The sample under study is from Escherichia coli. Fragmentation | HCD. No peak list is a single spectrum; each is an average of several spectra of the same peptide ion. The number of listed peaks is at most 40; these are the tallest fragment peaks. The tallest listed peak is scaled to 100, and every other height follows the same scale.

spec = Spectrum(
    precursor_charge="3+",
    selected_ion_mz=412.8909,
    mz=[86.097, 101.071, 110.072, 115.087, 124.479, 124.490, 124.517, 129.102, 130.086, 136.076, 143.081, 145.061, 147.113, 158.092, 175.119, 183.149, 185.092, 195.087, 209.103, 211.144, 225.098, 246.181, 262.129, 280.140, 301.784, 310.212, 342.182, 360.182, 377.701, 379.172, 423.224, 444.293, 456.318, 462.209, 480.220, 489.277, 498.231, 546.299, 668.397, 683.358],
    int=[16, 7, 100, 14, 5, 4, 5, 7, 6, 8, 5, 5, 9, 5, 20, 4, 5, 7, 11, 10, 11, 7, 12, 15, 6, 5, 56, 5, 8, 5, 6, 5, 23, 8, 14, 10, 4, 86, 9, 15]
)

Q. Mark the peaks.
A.
- 147.113: y1 +K
- 246.181: y2 +V
- 456.318: y4 +PL
- 668.397: y6 +PD
- 225.098: b2 +HS
- 498.231: b5 +ATT
- 129.102: y1-18
- 130.086: y1-17
- 379.172: b4-18
- 480.220: b5-18
- 310.212: PLV internal
- 423.224: PDPL internal
- 86.097: imm(L/I)
- 110.072: imm(H)

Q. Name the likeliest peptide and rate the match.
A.
1. HSATTAPDPLVK (prob. 99%)

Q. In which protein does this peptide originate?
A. KDP operon transcriptional regulatory protein KdpE (kdpE, P21866), residues 119 to 130.

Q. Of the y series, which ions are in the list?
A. y1, y2, y4 and y6.